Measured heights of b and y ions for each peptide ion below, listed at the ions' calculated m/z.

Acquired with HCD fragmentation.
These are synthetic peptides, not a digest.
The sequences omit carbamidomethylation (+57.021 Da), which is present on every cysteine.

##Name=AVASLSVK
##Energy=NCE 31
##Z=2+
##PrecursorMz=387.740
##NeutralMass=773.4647
| Mass | RelativeIntensity | ion |
| ----- | ----- | ----- |
| 604.366 | 100 | y6 |
| 171.113 | 41 | b2 |
| 147.113 | 19 | y1 |
| 533.329 | 17 | y5 |
| 333.213 | 8 | y3 |
| 246.181 | 6 | y2 |
| 703.435 | 5 | y7 |
| 446.297 | 4 | y4 |
| 352.221 | 4 | y7++ |
| 242.150 | 3 | b3 |
| 329.182 | 1 | b4 |
| 267.168 | 1 | y5++ |
| 628.366 | 1 | b7 |
| 223.652 | 1 | y4++ |
| 302.687 | 1 | y6++ |
//

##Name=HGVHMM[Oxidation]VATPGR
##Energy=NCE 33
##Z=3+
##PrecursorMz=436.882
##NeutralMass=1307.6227
| Mass | RelativeIntensity | ion |
| ----- | ----- | ----- |
| 431.215 | 100 | b4 |
| 501.278 | 97 | y5 |
| 281.631 | 70 | b5++ |
| 355.149 | 65 | b6++ |
| 329.193 | 56 | y3 |
| 600.346 | 51 | y6 |
| 430.241 | 45 | y4 |
| 175.119 | 44 | y1 |
| 216.111 | 38 | b4++ |
| 294.156 | 38 | b3 |
| 562.255 | 23 | b5 |
| 195.088 | 19 | b2 |
| 404.683 | 10 | b7++ |
| 747.382 | 9 | y7 |
| 508.244 | 8 | y9++ |
| 165.100 | 6 | y3++ |
| 586.289 | 6 | y11++ |
| 232.140 | 5 | y2 |
//

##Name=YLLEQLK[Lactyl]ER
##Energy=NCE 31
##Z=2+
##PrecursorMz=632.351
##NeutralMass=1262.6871
| Mass | RelativeIntensity | ion |
| ----- | ----- | ----- |
| 175.119 | 100 | y1 |
| 987.547 | 93 | y7 |
| 277.155 | 62 | b2 |
| 874.463 | 49 | y6 |
| 617.362 | 43 | y4 |
| 504.278 | 28 | y3 |
| 745.420 | 20 | y5 |
| 390.239 | 18 | b3 |
| 304.162 | 12 | y2 |
| 309.184 | 11 | y4++ |
| 373.214 | 9 | y5++ |
| 647.340 | 8 | b5 |
| 1100.631 | 6 | y8 |
//

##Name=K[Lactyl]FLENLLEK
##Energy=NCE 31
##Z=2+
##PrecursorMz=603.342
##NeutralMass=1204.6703
| Mass | RelativeIntensity | ion |
| ----- | ----- | ----- |
| 858.493 | 100 | y7 |
| 147.113 | 50 | y1 |
| 348.192 | 45 | b2 |
| 1005.562 | 45 | y8 |
| 745.409 | 33 | y6 |
| 276.155 | 31 | y2 |
| 616.366 | 25 | y5 |
| 461.276 | 21 | b3 |
| 389.239 | 21 | y3 |
| 1059.572 | 8 | b8 |
| 704.361 | 8 | b5 |
| 502.324 | 7 | y4 |
| 817.445 | 4 | b6 |
| 590.318 | 4 | b4 |
| 530.290 | 3 | b8++ |
| 930.529 | 2 | b7 |
| 409.226 | 2 | b6++ |
| 503.284 | 1 | y8++ |
//

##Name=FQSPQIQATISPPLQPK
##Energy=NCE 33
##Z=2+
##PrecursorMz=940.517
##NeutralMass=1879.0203
| Mass | RelativeIntensity | ion |
| ----- | ----- | ----- |
| 679.414 | 100 | y6 |
| 766.446 | 42 | y7 |
| 1051.615 | 36 | y10 |
| 244.166 | 33 | y2 |
| 1179.673 | 33 | y11 |
| 276.134 | 30 | b2 |
| 980.578 | 28 | y9 |
| 1292.757 | 16 | y12 |
| 1517.869 | 16 | y14 |
| 363.166 | 15 | b3 |
| 147.113 | 12 | y1 |
| 879.530 | 12 | y8 |
| 582.361 | 9 | y5 |
| 372.224 | 6 | y3 |
| 1604.901 | 5 | y15 |
| 701.362 | 5 | b6 |
| 759.438 | 5 | y14++ |
//

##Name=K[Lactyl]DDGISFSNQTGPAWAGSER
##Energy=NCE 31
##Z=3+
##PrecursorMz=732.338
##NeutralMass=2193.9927
| Mass | RelativeIntensity | ion |
| ----- | ----- | ----- |
| 175.119 | 100 | y1 |
| 930.443 | 88 | y9 |
| 519.252 | 88 | y5 |
| 873.421 | 76 | y8 |
| 448.215 | 73 | y4 |
| 316.150 | 69 | b2 |
| 1031.490 | 65 | y10 |
| 705.331 | 46 | y6 |
| 776.369 | 36 | y7 |
| 488.199 | 35 | b4 |
| 688.315 | 27 | b6 |
| 710.323 | 27 | b13++ |
| 601.283 | 25 | b5 |
| 437.214 | 23 | y8++ |
| 418.195 | 23 | b7++ |
| 940.432 | 20 | y18++ |
| 431.177 | 15 | b3 |
| 465.725 | 13 | y9++ |
| 582.762 | 12 | b10++ |
| 391.194 | 11 | y3 |
| 835.383 | 10 | b7 |
| 304.162 | 9 | y2 |
| 344.661 | 8 | b6++ |
| 1159.549 | 8 | y11 |
| 516.249 | 7 | y10++ |
| 633.286 | 6 | b11++ |
| 946.427 | 6 | b18++ |
| 1164.517 | 5 | b10 |
| 922.415 | 5 | b8 |
| 1265.564 | 4 | b11 |
| 1036.458 | 3 | b9 |
| 902.910 | 3 | b17++ |
| 1273.592 | 2 | y12 |
| 196.100 | 2 | y3++ |
| 260.130 | 1 | y5++ |
| 461.711 | 1 | b8++ |
| 301.145 | 1 | b5++ |
//

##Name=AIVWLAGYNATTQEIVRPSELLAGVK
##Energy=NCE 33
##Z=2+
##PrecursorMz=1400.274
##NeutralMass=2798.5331
| Mass | RelativeIntensity | ion |
| ----- | ----- | ----- |
| 470.276 | 100 | b4 |
| 284.197 | 86 | b3 |
| 185.128 | 76 | b2 |
| 374.240 | 39 | y4 |
| 583.360 | 33 | b5 |
| 1258.679 | 29 | y23++ |
| 1926.065 | 29 | y18 |
| 1812.023 | 26 | y17 |
| 1740.985 | 21 | y16 |
| 303.203 | 20 | y3 |
| 654.397 | 20 | b6 |
| 1165.639 | 18 | y22++ |
| 913.535 | 17 | y9 |
| 1281.789 | 17 | y12 |
| 1168.705 | 17 | y11 |
| 1639.938 | 16 | y15 |
| 147.113 | 16 | y1 |
| 1410.832 | 14 | y13 |
//

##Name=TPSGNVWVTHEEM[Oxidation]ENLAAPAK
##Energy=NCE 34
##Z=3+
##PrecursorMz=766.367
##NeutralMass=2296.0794
| Mass | RelativeIntensity | ion |
| ----- | ----- | ----- |
| 147.113 | 100 | y1 |
| 218.150 | 51 | y2 |
| 1079.527 | 40 | b10 |
| 199.108 | 38 | b2 |
| 1075.994 | 33 | b20++ |
| 942.468 | 28 | b9 |
| 286.140 | 20 | b3 |
//

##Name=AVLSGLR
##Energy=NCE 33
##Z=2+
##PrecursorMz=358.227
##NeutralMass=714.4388
| Mass | RelativeIntensity | ion |
| ----- | ----- | ----- |
| 432.257 | 100 | y4 |
| 545.341 | 87 | y5 |
| 175.119 | 39 | y1 |
| 171.113 | 25 | b2 |
| 345.224 | 23 | y3 |
| 288.203 | 5 | y2 |
| 284.197 | 3 | b3 |
| 371.229 | 2 | b4 |
//

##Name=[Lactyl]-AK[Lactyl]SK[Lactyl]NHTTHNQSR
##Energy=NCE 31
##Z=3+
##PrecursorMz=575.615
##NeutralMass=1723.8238
| Mass | RelativeIntensity | ion |
| ----- | ----- | ----- |
| 691.332 | 100 | y11++ |
| 791.390 | 25 | y12++ |
| 647.816 | 20 | y10++ |
| 547.758 | 20 | y9++ |
| 344.182 | 19 | b2 |
| 144.066 | 15 | b1 |
| 742.359 | 13 | y6 |
| 641.311 | 11 | y5 |
| 504.252 | 11 | y4 |
| 490.736 | 8 | y8++ |
| 843.407 | 7 | y7 |
| 175.119 | 5 | y1 |
| 321.159 | 5 | y5++ |
| 980.466 | 4 | y8 |
| 390.210 | 3 | y3 |
| 431.214 | 3 | b3 |
| 1094.509 | 2 | y9 |
| 422.207 | 2 | y7++ |
| 1084.527 | 1 | b8 |
| 371.683 | 1 | y6++ |
| 732.347 | 1 | b11++ |
| 631.330 | 1 | b4 |
| 373.190 | 1 | b5++ |
| 882.432 | 1 | b6 |
//

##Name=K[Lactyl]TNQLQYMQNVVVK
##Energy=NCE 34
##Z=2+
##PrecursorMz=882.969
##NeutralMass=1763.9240
| Mass | RelativeIntensity | ion |
| ----- | ----- | ----- |
| 147.113 | 100 | y1 |
| 302.171 | 72 | b2 |
| 1108.582 | 59 | y9 |
| 345.250 | 56 | y3 |
| 980.523 | 54 | y8 |
| 544.273 | 45 | b4 |
| 817.460 | 45 | y7 |
| 246.181 | 38 | y2 |
| 558.361 | 35 | y5 |
| 948.479 | 29 | b7 |
| 1463.767 | 28 | y12 |
| 416.214 | 27 | b3 |
| 686.420 | 27 | y6 |
| 760.382 | 20 | b12++ |
//

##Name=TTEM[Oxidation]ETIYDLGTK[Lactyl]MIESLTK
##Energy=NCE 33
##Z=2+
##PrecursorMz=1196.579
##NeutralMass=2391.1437
| Mass | RelativeIntensity | ion |
| ----- | ----- | ----- |
| 1570.803 | 100 | y13 |
| 1179.629 | 95 | y10 |
| 577.319 | 76 | y5 |
| 1407.740 | 75 | y12 |
| 448.277 | 72 | y4 |
| 1292.713 | 57 | y11 |
| 1683.887 | 51 | y14 |
| 690.403 | 50 | y6 |
| 147.113 | 46 | y1 |
| 248.160 | 42 | y2 |
| 821.444 | 37 | y7 |
| 479.181 | 35 | b4 |
| 1122.608 | 24 | y9 |
| 1021.560 | 20 | y8 |
| 608.223 | 19 | b5 |
| 203.103 | 18 | b2 |
| 361.245 | 16 | y3 |
| 332.145 | 16 | b3 |
| 709.271 | 14 | b6 |
| 1913.978 | 12 | y16 |
| 985.418 | 12 | b8 |
| 1784.935 | 11 | y15 |
| 822.355 | 10 | b7 |
| 1100.445 | 10 | b9 |
//